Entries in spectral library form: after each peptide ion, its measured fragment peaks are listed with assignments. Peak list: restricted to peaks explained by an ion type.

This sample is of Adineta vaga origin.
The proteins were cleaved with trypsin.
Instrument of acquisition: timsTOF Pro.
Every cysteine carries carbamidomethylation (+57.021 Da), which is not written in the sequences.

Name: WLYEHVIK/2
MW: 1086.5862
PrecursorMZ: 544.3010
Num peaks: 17
260.20 7 y2
272.18 17 a2
300.17 5 b2
350.22 6 internal HVI
359.26 7 y3
366.18 7 internal EHV
430.17 50 internal YEH
451.27 4 y7++
479.26 4 internal EHVI
496.33 24 y4
529.24 44 internal YEHV
535.79 25 prec-NH3++
625.37 21 y5
729.34 14 b5
788.43 100 y6
828.41 5 b6
901.51 57 y7
Confidence: 0.99

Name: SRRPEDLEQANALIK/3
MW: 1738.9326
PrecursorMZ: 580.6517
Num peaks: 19
260.20 12 y2
362.67 15 b6-NH3++
371.19 25 b6++
492.25 12 b8++
556.28 11 b9++
556.78 16 b9++ M+1
591.80 6 b10++
629.40 4 y6
648.82 73 b11++
662.34 11 y12-NH3++
675.82 5 b12-NH3++
676.33 6 b12-NH3++ M+1
684.34 91 b12++
684.84 93 b12++ M+1
724.33 7 b6-NH3
740.88 100 b13++
797.42 25 b14++
837.42 5 b7-NH3
999.59 5 y9
Confidence: 0.99

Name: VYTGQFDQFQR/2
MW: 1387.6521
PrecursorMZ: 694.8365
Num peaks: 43
235.14 25 a2
237.12 4 internal YT-CO
263.14 18 b2
265.12 6 internal YT
286.15 3 y2-NH3
287.13 11 internal TGQ
303.18 11 y2
364.19 12 b3
391.16 4 internal QFD
403.20 6 b4-H2O
421.21 4 b4
433.22 5 y3-NH3
450.20 7 internal YTGQ
450.25 26 y3
475.73 7 y7-H2O++
484.73 7 y7++
504.73 4 y8-NH3++
513.25 3 y8++
531.26 6 b5-H2O
554.76 10 y9-H2O++
555.26 16 y9-NH3++
561.28 8 y4-NH3
563.77 17 y9++
578.31 44 y4
636.30 19 y10-H2O++
645.30 11 y10++
645.80 14 y10++ M+1
676.30 4 y5-NH3
679.32 3 b6-NH3
685.83 30 prec-H2O++
686.33 35 prec-H2O++ M+1
793.36 3 b7-H2O
811.36 3 b7
823.38 7 y6-NH3
840.40 100 y6
951.43 9 y7-NH3
968.46 29 y7
1008.45 11 y8-NH3
1025.48 80 y8
1108.52 5 y9-H2O
1109.50 13 y9-NH3
1126.53 99 y9
1289.59 9 y10
Confidence: 0.99

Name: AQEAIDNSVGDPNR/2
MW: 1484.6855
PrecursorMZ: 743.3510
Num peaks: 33
329.15 39 b3
369.19 4 y3-NH3
372.19 5 a4
383.15 13 b4-NH3
386.22 72 y3
400.18 54 b4
478.22 4 y9-H2O++
485.27 16 a5
496.25 6 b5-NH3
501.25 13 y4
513.27 24 b5
558.26 65 y5
628.29 13 b6
635.29 4 y12-NH3++
643.81 5 y12++
657.33 33 y6
698.83 8 y13-H2O++
734.34 10 prec-H2O++
734.84 20 prec-NH3++
801.37 3 a8
829.37 6 b8
841.38 10 y8-NH3
858.41 34 y8
911.40 5 b9-NH3
956.41 8 y9-NH3
973.43 100 y9
1069.50 7 y10-NH3
1083.45 6 b11-NH3
1086.52 39 y10
1100.49 6 b11
1157.55 37 y11
1269.58 5 y12-NH3
1286.60 32 y12
Confidence: 0.99

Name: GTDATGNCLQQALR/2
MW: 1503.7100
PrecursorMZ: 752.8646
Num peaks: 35
256.09 21 b3-H2O
274.10 8 b3
288.12 12 internal TDA
288.20 15 y2
327.13 6 b4-H2O
345.14 15 b4
359.24 23 y3
428.18 26 b5-H2O
446.19 20 b5
485.20 14 b6-H2O
487.30 69 y4
503.21 8 b6
572.28 8 y10-NH3++
580.80 30 y10++
598.34 13 y5-NH3
599.24 7 b7-H2O
600.23 18 b7-NH3
615.36 97 y5
616.31 14 y11++
664.82 11 y12-H2O++
673.83 6 y12++
728.44 65 y6
743.86 41 prec-H2O++
744.36 64 prec-NH3++
760.27 10 b8-NH3
777.28 8 b8
872.36 12 b9-H2O
888.47 60 y7
890.37 6 b9
1002.52 47 y8
1018.43 6 b10
1042.50 8 y9-NH3
1059.54 100 y9
1160.58 64 y10
1231.62 8 y11
Confidence: 0.99